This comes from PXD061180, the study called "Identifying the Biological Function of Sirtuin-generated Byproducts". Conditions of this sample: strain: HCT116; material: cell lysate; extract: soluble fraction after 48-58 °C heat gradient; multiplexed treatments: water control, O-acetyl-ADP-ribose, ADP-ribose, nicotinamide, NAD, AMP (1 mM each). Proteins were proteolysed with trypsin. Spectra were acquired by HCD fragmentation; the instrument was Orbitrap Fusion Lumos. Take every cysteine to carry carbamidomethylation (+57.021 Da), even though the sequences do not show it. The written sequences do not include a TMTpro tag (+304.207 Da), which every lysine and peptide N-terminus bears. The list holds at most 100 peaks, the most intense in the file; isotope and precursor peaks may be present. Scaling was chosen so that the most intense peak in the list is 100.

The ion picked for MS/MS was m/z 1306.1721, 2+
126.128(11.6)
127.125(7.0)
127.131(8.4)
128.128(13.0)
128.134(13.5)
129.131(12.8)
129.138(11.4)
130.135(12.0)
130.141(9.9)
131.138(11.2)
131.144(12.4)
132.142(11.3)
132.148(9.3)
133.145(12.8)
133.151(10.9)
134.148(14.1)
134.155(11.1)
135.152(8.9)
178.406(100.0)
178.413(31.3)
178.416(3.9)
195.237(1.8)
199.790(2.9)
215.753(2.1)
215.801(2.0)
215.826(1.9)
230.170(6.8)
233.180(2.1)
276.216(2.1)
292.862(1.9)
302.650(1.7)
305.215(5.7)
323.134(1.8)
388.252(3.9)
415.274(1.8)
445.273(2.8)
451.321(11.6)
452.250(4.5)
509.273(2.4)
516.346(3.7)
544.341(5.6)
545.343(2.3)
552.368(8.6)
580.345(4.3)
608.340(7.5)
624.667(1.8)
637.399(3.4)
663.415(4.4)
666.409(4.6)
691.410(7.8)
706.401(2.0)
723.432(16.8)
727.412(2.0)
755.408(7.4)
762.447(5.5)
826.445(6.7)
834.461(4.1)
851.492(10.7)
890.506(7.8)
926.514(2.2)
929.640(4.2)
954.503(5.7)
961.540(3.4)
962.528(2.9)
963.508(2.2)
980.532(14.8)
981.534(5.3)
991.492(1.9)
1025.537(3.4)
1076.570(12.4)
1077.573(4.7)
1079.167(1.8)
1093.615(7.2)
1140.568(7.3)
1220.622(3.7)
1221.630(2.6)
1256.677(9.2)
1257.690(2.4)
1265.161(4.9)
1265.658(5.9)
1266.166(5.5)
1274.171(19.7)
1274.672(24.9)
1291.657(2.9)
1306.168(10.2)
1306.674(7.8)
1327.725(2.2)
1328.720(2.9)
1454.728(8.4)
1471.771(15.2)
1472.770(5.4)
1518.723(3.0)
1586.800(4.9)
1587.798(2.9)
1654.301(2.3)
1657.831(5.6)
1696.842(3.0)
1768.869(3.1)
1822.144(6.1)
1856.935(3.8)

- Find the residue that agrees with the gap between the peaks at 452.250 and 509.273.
  The spacing of 57.023 matches glycine (G), whose residue mass is 57.021.

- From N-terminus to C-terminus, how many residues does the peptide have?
  Peptide length = 19 residues.

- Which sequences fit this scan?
    M(ox)GVFAQADGSAYIEQGNTK, 0.99

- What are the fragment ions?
  1274.672: prec-CH4SO(2+) 13C; 1274.171: prec-CH4SO(2+); 723.432: y4; 1471.771: y11; 980.532: y6; 134.148: reporter ion; 128.134: reporter ion; 128.128: reporter ion; 133.145: reporter ion; 129.131: reporter ion; 1076.570: b8-CH4SO; 131.144: reporter ion; 130.135: reporter ion; 451.321: y1; 126.128: reporter ion; 129.138: reporter ion; 132.142: reporter ion; 131.138: reporter ion; 134.155: reporter ion; 133.151: reporter ion; 851.492: y5; 1306.168: prec(2+); 130.141: reporter ion; 132.148: reporter ion; 1256.677: y8; 135.152: reporter ion; 552.368: y2; 127.131: reporter ion; 1454.728: b12-CH4SO; 691.410: b4-CH4SO; 1306.674: prec(2+) 13C; 890.506: b6-CH4SO; 608.340: b3; 755.408: b4; 1140.568: b8; 1093.615: y7; 127.125: reporter ion; 826.445: b5; 305.215: whole tag; 954.503: b6; 1657.831: y13; 544.341: b3-CH4SO; 762.447: b5-CH4SO; 1472.770: y11 13C; 981.534: y6 13C; 1586.800: y12; 1077.573: b8-CH4SO 13C; 666.409: y3; 452.250: b1; 580.345: a3; 834.461: y5-NH3; 1856.935: y15; 1220.622: b10-CH4SO; 1025.537: b7; 961.540: b7-CH4SO; 1768.869: y14-NH3; 1518.723: b12; 1696.842: b14-CH4SO; 1328.720: y9 13C; 1291.657: b11-CH4SO; 962.528: y6-H2O; 1587.798: y12 13C; 445.273: b2-CH4SO; 1221.630: b10-CH4SO 13C; 509.273: b2; 1257.690: y8 13C; 545.343: b3-CH4SO 13C; 1327.725: y9; 963.508: y6-NH3; 926.514: a6; 706.401: y4-NH3; 727.412: a4

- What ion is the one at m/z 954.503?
  The peak at m/z 954.503 is the ion b6, which here means the first 6 residues (MGVFAQ), charge 1+.

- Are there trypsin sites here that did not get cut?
  The peptide contains none.

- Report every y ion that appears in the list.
  y1, y2, y3, y4, y5, y6, y7, y8, y9, y11, y12, y13 and y15.

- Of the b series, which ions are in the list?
  b1, b2, b3, b4, b5, b6, b7, b8 and b12.